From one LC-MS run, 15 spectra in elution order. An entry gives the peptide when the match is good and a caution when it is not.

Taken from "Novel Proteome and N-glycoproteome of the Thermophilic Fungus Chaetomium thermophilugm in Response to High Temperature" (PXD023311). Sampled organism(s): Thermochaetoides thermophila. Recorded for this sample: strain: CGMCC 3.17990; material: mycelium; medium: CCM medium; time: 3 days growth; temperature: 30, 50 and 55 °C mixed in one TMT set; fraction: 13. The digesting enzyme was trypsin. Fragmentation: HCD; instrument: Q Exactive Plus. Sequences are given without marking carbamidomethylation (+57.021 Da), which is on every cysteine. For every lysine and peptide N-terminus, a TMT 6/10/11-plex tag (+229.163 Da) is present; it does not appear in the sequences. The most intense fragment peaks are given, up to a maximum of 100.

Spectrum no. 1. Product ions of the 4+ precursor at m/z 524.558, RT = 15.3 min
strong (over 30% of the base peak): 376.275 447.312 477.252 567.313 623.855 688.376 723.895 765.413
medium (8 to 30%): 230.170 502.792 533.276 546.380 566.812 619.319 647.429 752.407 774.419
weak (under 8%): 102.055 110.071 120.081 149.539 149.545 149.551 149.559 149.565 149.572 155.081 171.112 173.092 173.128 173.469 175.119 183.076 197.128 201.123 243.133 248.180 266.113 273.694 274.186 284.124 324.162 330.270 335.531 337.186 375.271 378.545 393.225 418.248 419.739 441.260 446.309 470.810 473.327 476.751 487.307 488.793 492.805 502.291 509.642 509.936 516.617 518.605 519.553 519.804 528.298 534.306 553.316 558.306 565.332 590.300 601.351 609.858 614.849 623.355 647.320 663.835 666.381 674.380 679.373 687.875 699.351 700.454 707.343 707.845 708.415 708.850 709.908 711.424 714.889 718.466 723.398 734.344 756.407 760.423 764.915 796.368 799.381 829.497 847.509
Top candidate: STDNKEIEATVAK via the M+2 peak (secure)
Peak labels:
102.06  imm E
155.08  int AT-H2O
171.11  int VA
173.09  int AT
173.13  int TV-CO
201.12  int TV
230.17  cleaved tag
243.13  int EI
273.69  y3++
376.28  y1+
418.25  b2+
447.31  y2+
487.31  int KE
502.79  b5++
519.55  precursor-H2O++++
519.80  precursor-NH3++++
533.28  b3+
546.38  y3+
558.31  b6-H2O++
567.31  b6++
601.35  int NKE
614.85  b7-H2O++
623.86  b7++
647.32  b4+
647.43  y4+
679.37  b8-H2O++
688.38  b8++
700.45  y5-H2O+
714.89  b9-H2O++
718.47  y5+
723.90  b9++
765.41  b10-H2O++
774.42  b10++
829.50  y6-H2O+
847.51  y6+

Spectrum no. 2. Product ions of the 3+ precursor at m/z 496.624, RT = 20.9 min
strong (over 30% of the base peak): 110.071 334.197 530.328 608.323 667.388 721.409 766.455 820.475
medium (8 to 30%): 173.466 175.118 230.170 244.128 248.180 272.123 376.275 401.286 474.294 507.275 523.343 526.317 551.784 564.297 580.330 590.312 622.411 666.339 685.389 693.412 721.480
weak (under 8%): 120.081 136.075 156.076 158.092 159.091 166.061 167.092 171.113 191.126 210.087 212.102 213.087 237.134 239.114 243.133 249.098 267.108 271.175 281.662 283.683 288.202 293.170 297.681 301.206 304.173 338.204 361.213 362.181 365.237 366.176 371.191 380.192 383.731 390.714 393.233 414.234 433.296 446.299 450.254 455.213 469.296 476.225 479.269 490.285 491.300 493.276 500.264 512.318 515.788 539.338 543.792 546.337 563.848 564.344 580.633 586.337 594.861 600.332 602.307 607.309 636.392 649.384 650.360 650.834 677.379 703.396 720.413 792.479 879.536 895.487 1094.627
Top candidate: YGGTIVHEIIR via the M+1 peak (secure)
Peak labels:
110.07  imm H
136.08  imm Y
158.09  y1-NH3+
175.12  y1+
230.17  cleaved tag
237.13  int VH
239.11  int HE-CO
243.13  int EI
249.10  int HE-H2O
267.11  int HE
271.18  y2-NH3+
288.20  y2+
334.20  y5++
362.18  int HEI-H2O
365.24  a1+
366.18  int VHE
380.19  int HEI
383.73  y6++
393.23  b1+
401.29  y3+
450.25  b2+
479.27  b7++
490.29  precursor-H2O+++
493.28  int HEII
507.28  b3+
512.32  y4-H2O+
530.33  y4+
543.79  b8++
580.33  a4+
590.31  b4-H2O+
600.33  b9++
608.32  b4+
650.36  y5-NH3+
667.39  y5+
693.41  a5+
703.40  b5-H2O+
721.41  b5+
766.46  y6+
792.48  a6+
820.48  b6+
879.54  y7+
1094.63  y10+

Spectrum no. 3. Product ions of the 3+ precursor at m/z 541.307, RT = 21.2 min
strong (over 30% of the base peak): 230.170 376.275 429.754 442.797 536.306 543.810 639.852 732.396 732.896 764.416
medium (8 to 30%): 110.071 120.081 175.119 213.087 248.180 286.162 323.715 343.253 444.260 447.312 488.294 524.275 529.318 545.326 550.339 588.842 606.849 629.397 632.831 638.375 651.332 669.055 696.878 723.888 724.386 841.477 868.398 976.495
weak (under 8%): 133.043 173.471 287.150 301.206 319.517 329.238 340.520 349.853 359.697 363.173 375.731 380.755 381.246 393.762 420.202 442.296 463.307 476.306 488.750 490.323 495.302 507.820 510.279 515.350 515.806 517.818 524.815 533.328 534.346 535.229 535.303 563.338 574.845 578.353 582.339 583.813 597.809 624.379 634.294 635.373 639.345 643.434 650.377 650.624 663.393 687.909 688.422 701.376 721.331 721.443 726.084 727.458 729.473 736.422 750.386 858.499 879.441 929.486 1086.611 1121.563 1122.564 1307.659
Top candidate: LFRPDLN[+0.9840]CK (secure)
Peak labels:
120.08  imm F
133.04  imm C(cam)
230.17  cleaved tag
323.72  b3++
343.25  b1+
376.28  y1+
429.75  b5++
488.75  y6++
490.32  b2+
535.30  precursor-H2O+++
536.31  y2+
543.81  b7++
629.40  b3-NH3+
651.33  y3+
764.42  y4+
841.48  b5-NH3+
858.50  b5+
879.44  y5+
976.50  y6+
1086.61  b7+

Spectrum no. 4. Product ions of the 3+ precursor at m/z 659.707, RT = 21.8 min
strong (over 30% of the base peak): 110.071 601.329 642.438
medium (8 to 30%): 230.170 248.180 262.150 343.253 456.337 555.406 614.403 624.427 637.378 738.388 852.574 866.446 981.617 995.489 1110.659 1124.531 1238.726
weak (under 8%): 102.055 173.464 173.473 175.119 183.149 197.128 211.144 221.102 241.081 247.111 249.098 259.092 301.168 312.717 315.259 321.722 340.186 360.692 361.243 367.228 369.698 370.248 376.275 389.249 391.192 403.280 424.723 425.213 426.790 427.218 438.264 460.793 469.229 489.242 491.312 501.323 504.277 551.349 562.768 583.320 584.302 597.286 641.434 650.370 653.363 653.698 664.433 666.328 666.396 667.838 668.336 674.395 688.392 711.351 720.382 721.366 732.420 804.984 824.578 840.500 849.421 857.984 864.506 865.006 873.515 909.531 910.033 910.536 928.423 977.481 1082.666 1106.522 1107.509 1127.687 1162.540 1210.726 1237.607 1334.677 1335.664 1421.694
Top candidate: LIVSPIEEQHPLESR via the M+1 peak (secure)
Peak labels:
102.06  imm E
110.07  imm H
175.12  y1+
183.15  int PI-CO
211.14  int PI
230.17  cleaved tag
241.08  int EE-H2O
259.09  int EE
262.15  y2+
301.17  y5++
315.26  a1+
340.19  int PIE
343.25  b1+
360.69  y6-H2O++
369.70  y6++
391.19  y3+
424.72  y7-H2O++
425.21  y7-NH3++
427.22  int SPIE
456.34  b2+
469.23  int PIEE
489.24  y8-H2O++
504.28  y4+
555.41  b3+
562.77  y9++
583.32  y5-H2O+
584.30  y5-NH3+
597.29  int PIEEQ
601.33  y5+
624.43  b4-H2O+
642.44  b4+
653.36  precursor-H2O+++
653.70  precursor-NH3+++
667.84  y11++
668.34  y11++ isotope
688.39  b10++
711.35  y12++
720.38  y6-H2O+
721.37  y6-NH3+
738.39  y6+
824.58  a6+
849.42  y7-NH3+
852.57  b6+
857.98  b13++
866.45  y7+
977.48  y8-H2O+
981.62  b7+
995.49  y8+
1082.67  a8+
1106.52  y9-H2O+
1107.51  y9-NH3+
1110.66  b8+
1124.53  y9+
1210.73  a9+
1237.61  y10+
1238.73  b9+
1334.68  y11+
1421.69  y12+

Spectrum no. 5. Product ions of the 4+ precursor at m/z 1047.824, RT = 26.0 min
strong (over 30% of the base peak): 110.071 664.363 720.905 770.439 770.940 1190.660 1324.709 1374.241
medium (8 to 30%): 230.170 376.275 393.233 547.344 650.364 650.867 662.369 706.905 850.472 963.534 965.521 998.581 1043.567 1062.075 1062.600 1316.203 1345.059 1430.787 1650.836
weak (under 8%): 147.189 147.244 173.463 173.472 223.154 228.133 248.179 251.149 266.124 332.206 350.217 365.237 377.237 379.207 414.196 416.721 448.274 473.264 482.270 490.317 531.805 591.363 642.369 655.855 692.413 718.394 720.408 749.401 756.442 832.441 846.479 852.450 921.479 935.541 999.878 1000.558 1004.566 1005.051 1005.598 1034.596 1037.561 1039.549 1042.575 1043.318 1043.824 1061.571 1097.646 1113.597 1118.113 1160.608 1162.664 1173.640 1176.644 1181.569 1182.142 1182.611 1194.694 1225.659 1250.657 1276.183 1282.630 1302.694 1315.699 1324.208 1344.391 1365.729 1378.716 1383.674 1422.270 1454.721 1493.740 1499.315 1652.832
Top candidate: FAVN[+0.9840]STIVQHIVPTSQINKPVATTSEDGTTTNK via the M+1 peak (probable)
Peak labels:
110.07  imm H
223.15  int HI-CO
228.13  int VQ
230.17  cleaved tag
251.15  int HI
266.12  int QH
350.22  int HIV
376.28  y1+
377.24  b1+
379.21  int QHI
414.20  int PTSQ
448.27  b2+
490.32  y2+
547.34  b3+
591.36  y3+
655.86  b10-NH3++
662.37  b4+
664.36  b10++
692.41  y4+
720.91  b11++
749.40  b5+
770.44  b12++
770.94  b12++ isotope
832.44  b6-H2O+
846.48  b19+++
935.54  b22+++
963.53  b7+
999.88  y24+++
1043.32  precursor-NH3++++
1043.57  precursor-NH3++++ isotope
1043.82  precursor-NH3++++ 2nd isotope
1061.57  y16++
1062.08  y16++ isotope
1062.60  b8+
1118.11  y17++
1162.66  a9+
1173.64  b9-NH3+
1182.14  y18++
1190.66  b9+
1225.66  y19++
1276.18  y20++
1282.63  y10+
1315.70  y21-H2O++
1316.20  y21-NH3++
1324.71  y21++
1365.73  y22-NH3++
1374.24  y22++
1383.67  y11+
1422.27  y23-NH3++
1430.79  y23++
1454.72  y12+
1499.32  y24++
1650.84  y14+

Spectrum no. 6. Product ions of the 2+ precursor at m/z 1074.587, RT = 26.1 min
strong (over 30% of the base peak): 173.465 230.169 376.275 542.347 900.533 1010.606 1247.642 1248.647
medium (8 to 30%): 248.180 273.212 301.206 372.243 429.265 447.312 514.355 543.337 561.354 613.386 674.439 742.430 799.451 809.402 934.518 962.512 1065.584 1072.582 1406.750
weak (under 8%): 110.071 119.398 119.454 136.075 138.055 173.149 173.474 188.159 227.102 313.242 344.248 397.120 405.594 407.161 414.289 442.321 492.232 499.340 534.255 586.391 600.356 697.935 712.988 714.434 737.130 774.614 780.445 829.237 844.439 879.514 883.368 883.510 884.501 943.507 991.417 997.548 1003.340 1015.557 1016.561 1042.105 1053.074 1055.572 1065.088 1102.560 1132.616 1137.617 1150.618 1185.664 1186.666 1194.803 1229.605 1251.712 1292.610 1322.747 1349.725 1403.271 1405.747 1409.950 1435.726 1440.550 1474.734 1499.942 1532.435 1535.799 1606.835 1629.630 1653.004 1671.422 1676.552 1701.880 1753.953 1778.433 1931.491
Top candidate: AAGLAEGYLGDPELNAK via the M+1 peak (secure)
Peak labels:
136.08  imm Y
227.10  int PE
230.17  cleaved tag
273.21  a1+
301.21  b1+
344.25  a2+
372.24  b2+
376.28  y1+
429.27  b3+
447.31  y2+
514.36  a4+
542.35  b4+
561.35  y3+
613.39  b5+
674.44  y4+
714.43  a6+
742.43  b6+
799.45  b7+
883.51  y6-NH3+
900.53  y6+
934.52  a8+
962.51  b8+
997.55  y7-H2O+
1015.56  y7+
1016.56  y7+ isotope
1065.09  precursor-H2O++
1065.58  precursor-NH3++
1072.58  y8+
1132.62  b10+
1185.66  y9+
1186.67  y9+ isotope
1247.64  b11+
1248.65  b11+ isotope
1405.75  y11+
1406.75  y11+ isotope
1701.88  y14-NH3+

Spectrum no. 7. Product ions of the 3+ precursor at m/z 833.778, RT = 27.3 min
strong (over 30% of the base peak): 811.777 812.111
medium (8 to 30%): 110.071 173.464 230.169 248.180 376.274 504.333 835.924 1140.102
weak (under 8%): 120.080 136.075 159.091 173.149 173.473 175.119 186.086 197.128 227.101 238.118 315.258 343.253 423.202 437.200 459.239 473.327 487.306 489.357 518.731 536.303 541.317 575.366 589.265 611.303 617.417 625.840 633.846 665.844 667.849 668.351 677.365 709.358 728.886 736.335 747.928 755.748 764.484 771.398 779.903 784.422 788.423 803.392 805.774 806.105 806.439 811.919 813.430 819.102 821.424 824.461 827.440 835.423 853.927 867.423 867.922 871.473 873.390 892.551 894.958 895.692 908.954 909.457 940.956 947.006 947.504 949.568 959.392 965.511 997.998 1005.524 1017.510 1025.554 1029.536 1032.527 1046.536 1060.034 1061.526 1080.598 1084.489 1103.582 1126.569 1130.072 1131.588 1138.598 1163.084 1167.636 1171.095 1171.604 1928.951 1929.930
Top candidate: LM[+15.9949]DRPELTESMGQFLQK via the M+2 peak (secure)
Peak labels:
120.08  imm F
230.17  cleaved tag
315.26  a1+
343.25  b1+
376.27  y1+
487.31  y2-NH3+
504.33  y2+
541.32  b3-CH4SO+
617.42  y3+
665.84  b9++
709.36  b10++
764.48  y4+
803.39  b12++
811.78  precursor-CH4SO+++
811.92  y12-NH3++
812.11  precursor-CH4SO+++ isotope
827.44  precursor-NH3+++
867.42  b13++
867.92  b13++ isotope
892.55  y5+
940.96  b14++
947.01  y14++
947.50  y14++ isotope
949.57  y6+
1061.53  b16++
1080.60  y7+
1167.64  y8+

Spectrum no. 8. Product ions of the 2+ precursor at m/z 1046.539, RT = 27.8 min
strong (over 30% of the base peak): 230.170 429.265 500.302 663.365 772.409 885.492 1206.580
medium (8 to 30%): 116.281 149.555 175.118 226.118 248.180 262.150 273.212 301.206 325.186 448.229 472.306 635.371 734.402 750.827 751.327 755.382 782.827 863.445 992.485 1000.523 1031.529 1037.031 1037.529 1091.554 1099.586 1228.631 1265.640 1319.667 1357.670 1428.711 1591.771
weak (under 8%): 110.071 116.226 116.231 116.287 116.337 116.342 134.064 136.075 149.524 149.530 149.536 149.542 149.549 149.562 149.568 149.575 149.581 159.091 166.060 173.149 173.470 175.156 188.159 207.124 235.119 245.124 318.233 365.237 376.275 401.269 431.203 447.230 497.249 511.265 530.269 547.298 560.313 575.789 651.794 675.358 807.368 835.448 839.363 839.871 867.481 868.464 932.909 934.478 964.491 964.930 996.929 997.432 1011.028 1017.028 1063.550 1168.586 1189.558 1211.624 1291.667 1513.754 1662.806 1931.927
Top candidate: AQAYAEEVDIPQVWSR via the M+1 peak (secure)
Peak labels:
136.08  imm Y
159.09  imm W
175.12  y1+
226.12  int PQ
230.17  cleaved tag
245.12  y2-NH3+
262.15  y2+
273.21  a1+
301.21  b1+
325.19  int PQV
401.27  a2+
429.27  b2+
431.20  y3-NH3+
448.23  y3+
472.31  a3+
500.30  b3+
511.27  int PQVW
530.27  y4-NH3+
547.30  y4+
635.37  a4+
663.37  b4+
675.36  y5+
734.40  b5+
755.38  y6-NH3+
772.41  y6+
835.45  a6+
863.45  b6+
867.48  y7-H2O+
868.46  y7-NH3+
885.49  y7+
964.49  a7+
992.49  b7+
1000.52  y8+
1037.03  precursor-H2O++
1037.53  precursor-NH3++
1091.55  b8+
1099.59  y9+
1189.56  b9-NH3+
1206.58  b9+
1228.63  y10+
1291.67  a10+
1319.67  b10+
1357.67  y11+
1428.71  y12+
1591.77  y13+
1662.81  y14+

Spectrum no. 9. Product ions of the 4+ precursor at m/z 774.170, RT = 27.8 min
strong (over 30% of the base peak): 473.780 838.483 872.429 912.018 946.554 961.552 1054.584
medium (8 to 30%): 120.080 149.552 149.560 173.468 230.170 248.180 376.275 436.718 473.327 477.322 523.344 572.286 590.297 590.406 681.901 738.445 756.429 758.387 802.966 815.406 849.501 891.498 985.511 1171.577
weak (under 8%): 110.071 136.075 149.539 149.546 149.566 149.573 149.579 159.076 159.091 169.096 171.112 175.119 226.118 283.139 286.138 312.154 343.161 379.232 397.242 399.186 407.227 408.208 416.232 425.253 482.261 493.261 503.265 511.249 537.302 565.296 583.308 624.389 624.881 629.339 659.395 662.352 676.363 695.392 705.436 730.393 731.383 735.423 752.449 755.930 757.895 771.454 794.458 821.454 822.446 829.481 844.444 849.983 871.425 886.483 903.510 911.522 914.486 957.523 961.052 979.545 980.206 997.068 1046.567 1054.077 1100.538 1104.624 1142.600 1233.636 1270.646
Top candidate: ADSSPAGGLN[+0.9840]AVFAEINKGEDITK via the M+1 peak (probable)
Peak labels:
120.08  imm F
169.10  int PA
171.11  int GL
226.12  int PAG
230.17  cleaved tag
283.14  int PAGG
286.14  int GLN[+0.9840]
343.16  int SSPA
376.28  y1+
416.23  b2+
477.32  y2+
503.27  b3+
511.25  int PAGGLN[+0.9840]
572.29  b4-H2O+
590.30  b4+
590.41  y3+
624.88  y7++
681.90  y8++
705.44  y4+
730.39  a6+
738.45  y9++
758.39  b6+
794.46  y10-NH3++
802.97  y10++
815.41  b7+
829.48  y11-H2O++
838.48  y11++
872.43  b8+
891.50  y6+
903.51  y12-NH3++
912.02  y12++
957.52  a9+
961.55  y13++
985.51  b9+
997.07  y14++
1054.58  y15++
1100.54  b10+
1171.58  b11+
1270.65  b12+

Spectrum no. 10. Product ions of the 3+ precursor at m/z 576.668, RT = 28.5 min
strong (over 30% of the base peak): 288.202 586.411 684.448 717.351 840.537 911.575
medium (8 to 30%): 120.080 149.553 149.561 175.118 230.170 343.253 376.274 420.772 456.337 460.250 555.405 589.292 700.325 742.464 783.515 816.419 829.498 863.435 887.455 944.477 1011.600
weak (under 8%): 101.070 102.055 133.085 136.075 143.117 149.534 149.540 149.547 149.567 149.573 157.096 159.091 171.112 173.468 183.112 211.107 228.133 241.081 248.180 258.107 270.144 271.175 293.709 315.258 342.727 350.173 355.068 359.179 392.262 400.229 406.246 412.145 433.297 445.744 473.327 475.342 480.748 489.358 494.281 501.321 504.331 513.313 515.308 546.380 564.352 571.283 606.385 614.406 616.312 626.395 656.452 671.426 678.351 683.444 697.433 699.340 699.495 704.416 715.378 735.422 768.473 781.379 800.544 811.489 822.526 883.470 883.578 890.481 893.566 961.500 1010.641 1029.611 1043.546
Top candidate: ILVEVGAVQEGDLR via the M+1 peak (secure)
Peak labels:
101.07  imm Q
102.06  imm E
143.12  int AV-CO
157.10  int VG
171.11  int AV
175.12  y1+
228.13  int VQ
230.17  cleaved tag
258.11  int QE
271.18  y2-NH3+
288.20  y2+
315.26  a1+
343.25  b1+
350.17  y6-H2O++
359.18  y6++
456.34  b2+
460.25  y4+
555.41  b3+
571.28  y5-H2O+
589.29  y5+
656.45  a4+
684.45  b4+
699.34  y6-H2O+
700.33  y6-NH3+
717.35  y6+
783.52  b5+
816.42  y7+
822.53  b6-H2O+
840.54  b6+
883.58  a7+
887.46  y8+
893.57  b7-H2O+
911.58  b7+
944.48  y9+
1010.64  b8+
1043.55  y10+

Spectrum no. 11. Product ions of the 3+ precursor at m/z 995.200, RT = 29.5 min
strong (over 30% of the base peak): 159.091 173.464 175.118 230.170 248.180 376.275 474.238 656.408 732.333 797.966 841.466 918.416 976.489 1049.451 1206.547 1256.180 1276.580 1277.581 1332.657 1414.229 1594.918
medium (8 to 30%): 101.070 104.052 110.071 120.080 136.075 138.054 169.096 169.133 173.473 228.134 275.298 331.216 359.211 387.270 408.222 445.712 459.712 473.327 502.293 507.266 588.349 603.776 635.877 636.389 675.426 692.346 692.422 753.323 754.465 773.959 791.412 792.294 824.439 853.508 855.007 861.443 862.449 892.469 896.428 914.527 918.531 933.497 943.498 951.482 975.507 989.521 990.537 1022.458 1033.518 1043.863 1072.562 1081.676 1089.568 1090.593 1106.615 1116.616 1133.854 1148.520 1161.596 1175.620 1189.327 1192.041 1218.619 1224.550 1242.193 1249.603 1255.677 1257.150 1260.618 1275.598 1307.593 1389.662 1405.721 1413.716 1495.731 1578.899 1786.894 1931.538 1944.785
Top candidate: EN[+0.9840]GNSWMVQIPADLKPGHYVLR (secure)
Peak labels:
101.07  imm Q
104.05  imm M
110.07  imm H
136.08  imm Y
159.09  imm W
175.12  y1+
230.17  cleaved tag
331.22  a1+
359.21  b1+
387.27  y3+
474.24  b2+
656.41  y9++
732.33  b5+
754.47  int PADLK
797.97  y12++
824.44  y7-NH3+
841.47  y7+
918.42  b6+
918.53  y14++
989.52  precursor-NH3+++
1049.45  b7+
1148.52  b8+
1255.68  y20++
1276.58  b9+
1277.58  b9+ isotope
1389.66  b10+
1594.92  y12+

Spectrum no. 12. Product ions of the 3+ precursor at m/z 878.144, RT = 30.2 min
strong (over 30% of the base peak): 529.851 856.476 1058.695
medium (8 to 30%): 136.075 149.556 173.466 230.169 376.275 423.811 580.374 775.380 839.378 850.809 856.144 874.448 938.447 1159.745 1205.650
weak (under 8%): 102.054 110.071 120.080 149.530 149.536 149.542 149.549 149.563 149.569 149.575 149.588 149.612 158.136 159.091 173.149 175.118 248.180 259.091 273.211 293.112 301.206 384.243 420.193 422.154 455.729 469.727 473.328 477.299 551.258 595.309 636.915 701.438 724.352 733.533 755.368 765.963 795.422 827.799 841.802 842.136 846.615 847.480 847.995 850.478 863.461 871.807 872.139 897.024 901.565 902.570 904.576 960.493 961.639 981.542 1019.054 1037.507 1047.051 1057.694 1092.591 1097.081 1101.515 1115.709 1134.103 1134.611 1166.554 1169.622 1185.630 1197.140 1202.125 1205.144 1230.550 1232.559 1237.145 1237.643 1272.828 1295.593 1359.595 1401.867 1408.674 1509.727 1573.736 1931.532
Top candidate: AM[+15.9949]FEDVYEELTPDLKK via the M+1 peak (secure)
Peak labels:
102.05  imm E
120.08  imm F
136.08  imm Y
230.17  cleaved tag
259.09  int EE
273.21  a1+
293.11  int YE
301.21  b1+
376.28  y1+
384.24  b2-CH4SO+
422.15  int YEE
423.81  y3++
529.85  y5++
580.37  y6++
595.31  b3+
636.92  y7++
701.44  y8++
724.35  b4+
733.53  y2+
765.96  y9++
775.38  b5-CH4SO+
839.38  b5+
846.62  y3+
856.48  precursor-CH4SO+++
871.81  precursor-H2O+++
872.14  precursor-NH3+++
874.45  b6-CH4SO+
897.02  y11++
938.45  b6+
961.64  y4+
1019.05  y13++
1037.51  b7-CH4SO+
1058.70  y5+
1092.59  y14++
1101.52  b7+
1159.75  y6+
1166.55  b8-CH4SO+
1230.55  b8+
1272.83  y7+
1295.59  b9-CH4SO+
1359.60  b9+
1401.87  y8+
1408.67  b10-CH4SO+
1509.73  b11-CH4SO+
1573.74  b11+

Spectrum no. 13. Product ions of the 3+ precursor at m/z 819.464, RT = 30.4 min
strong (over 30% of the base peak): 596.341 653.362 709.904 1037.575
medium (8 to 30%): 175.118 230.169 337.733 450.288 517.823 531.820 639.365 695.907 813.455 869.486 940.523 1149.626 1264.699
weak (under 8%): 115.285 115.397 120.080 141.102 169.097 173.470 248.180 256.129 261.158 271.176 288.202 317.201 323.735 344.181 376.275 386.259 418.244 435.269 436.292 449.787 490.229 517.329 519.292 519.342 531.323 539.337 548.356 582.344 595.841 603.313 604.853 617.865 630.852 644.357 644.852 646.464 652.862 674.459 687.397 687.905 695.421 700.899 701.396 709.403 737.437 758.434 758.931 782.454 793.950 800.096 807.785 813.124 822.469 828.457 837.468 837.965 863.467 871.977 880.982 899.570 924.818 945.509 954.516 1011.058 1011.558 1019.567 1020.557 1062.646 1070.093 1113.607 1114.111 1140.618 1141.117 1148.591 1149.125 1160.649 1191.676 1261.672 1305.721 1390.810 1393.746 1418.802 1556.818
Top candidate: SKPQYENLPASSFLFLR via the M+1 peak (secure)
Peak labels:
120.08  imm F
141.10  int PA-CO
169.10  int PA
175.12  y1+
230.17  cleaved tag
256.13  int PAS
261.16  int FL
271.18  y2-NH3+
288.20  y2+
317.20  b1+
337.73  b2++
386.26  b3++
418.24  y3-NH3+
435.27  y3+
450.29  b4++
490.23  int PASSF
519.29  y9++
531.32  y4-NH3+
531.82  b5++
548.36  y4+
596.34  b6++
603.31  int PASSFL
644.36  b7-H2O++
644.85  b7-NH3++
646.46  a2+
653.36  b7++
674.46  b2+
695.42  y5+
700.90  b8-H2O++
701.40  b8-NH3++
709.90  b8++
758.43  b9++
758.93  b9++ isotope
782.45  y6+
793.95  b10++
813.12  precursor-H2O+++
813.46  precursor-NH3+++
828.46  b11-H2O++
837.47  b11++
837.97  b11++ isotope
869.49  y7+
871.98  b12-H2O++
880.98  b12++
899.57  b4+
940.52  y8+
945.51  b13-H2O++
954.52  b13++
1011.06  b14++
1011.56  b14++ isotope
1019.57  y9-H2O+
1020.56  y9-NH3+
1037.58  y9+
1070.09  y16++
1191.68  b6+
1264.70  y11+
1305.72  b7+
1390.81  a8+
1393.75  y12+
1418.80  b8+
1556.82  y13+

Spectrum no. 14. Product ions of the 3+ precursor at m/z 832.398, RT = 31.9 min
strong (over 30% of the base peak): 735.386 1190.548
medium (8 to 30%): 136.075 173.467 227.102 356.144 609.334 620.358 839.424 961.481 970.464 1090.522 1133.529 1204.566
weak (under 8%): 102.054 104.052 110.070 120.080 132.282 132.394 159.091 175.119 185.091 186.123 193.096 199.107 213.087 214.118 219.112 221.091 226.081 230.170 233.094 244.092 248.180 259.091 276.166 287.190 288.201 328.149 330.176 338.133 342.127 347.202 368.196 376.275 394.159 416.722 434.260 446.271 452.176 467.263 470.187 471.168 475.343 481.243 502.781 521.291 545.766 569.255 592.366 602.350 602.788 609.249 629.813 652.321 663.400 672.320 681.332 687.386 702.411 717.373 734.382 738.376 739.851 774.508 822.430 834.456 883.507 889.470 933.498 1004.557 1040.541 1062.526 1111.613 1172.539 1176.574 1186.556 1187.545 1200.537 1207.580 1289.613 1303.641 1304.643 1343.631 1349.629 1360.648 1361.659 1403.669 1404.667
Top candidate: GFSVDPEENVGYMTEYVATR via the M+2 peak (secure)
Peak labels:
102.05  imm E
104.05  imm M
120.08  imm F
136.08  imm Y
175.12  y1+
185.09  int DP-CO
186.12  int NV-CO
193.10  int GY-CO
199.11  int PE-CO
213.09  int DP
214.12  int NV
221.09  int GY
226.08  int EN-H2O
227.10  int PE
230.17  cleaved tag
233.09  int MT
244.09  int EN
259.09  int EE
276.17  y2+
287.19  b1+
330.18  y3-NH3+
338.13  int PEE-H2O
342.13  int DPE
347.20  y3+
356.14  int PEE
394.16  int TEY
434.26  b2+
446.27  y4+
470.19  int PEEN
471.17  int DPEE
521.29  b3+
569.26  int PEENV
592.37  a4+
602.35  b4-H2O+
609.33  y5+
620.36  b4+
717.37  b5-H2O+
735.39  b5+
738.38  y6+
839.42  y7+
961.48  b7+
970.46  y8+
1062.53  a8+
1090.52  b8+
1133.53  y9+
1172.54  y10-H2O+
1176.57  a9+
1186.56  b9-H2O+
1187.55  b9-NH3+
1190.55  y10+
1204.57  b9+
1289.61  y11+
1303.64  b10+
1304.64  b10+ isotope
1343.63  b11-NH3+
1360.65  b11+
1361.66  b11+ isotope
1403.67  y12+
1404.67  y12+ isotope

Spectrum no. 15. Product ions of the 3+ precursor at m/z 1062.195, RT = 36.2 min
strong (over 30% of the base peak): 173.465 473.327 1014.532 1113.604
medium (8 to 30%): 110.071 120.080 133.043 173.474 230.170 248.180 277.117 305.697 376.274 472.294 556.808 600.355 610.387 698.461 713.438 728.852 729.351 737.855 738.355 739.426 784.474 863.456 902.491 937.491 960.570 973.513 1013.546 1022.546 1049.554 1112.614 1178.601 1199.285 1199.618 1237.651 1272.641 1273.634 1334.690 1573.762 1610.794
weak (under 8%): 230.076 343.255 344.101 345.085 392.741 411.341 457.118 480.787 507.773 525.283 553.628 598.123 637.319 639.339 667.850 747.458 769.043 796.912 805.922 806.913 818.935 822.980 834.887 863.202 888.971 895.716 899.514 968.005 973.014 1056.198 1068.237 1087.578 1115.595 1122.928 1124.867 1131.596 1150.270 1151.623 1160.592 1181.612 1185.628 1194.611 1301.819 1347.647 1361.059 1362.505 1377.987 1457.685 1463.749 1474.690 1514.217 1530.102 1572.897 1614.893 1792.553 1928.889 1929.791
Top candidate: LEQIAN[+0.9840]DVCNSVFEGVEFYEHPK via the M+1 peak (favoured) or LEQIANDVCN[+0.9840]SVFEGVEFYEHPK via the M+1 peak (outside chance)
Peak labels (best match):
110.07  imm H
120.08  imm F
133.04  imm C(cam)
230.17  cleaved tag
277.12  int FE
305.70  y3++
343.26  b1+
376.27  y1+
472.29  b2+
473.33  y2+
525.28  y6++
600.36  b3+
610.39  y3+
639.34  y8++
667.85  y9++
713.44  b4+
739.43  y4+
784.47  b5+
899.51  b6+
902.49  y5+
1014.53  b7+
1049.55  y6+
1056.20  precursor-NH3+++
1113.60  b8+
1160.59  y7-H2O+
1178.60  y7+
1273.63  b9+
1334.69  y9+
1347.65  y21-H2O++
1457.69  b11-NH3+
1463.75  y10+
1474.69  b11+
1573.76  b12+
1610.79  y11+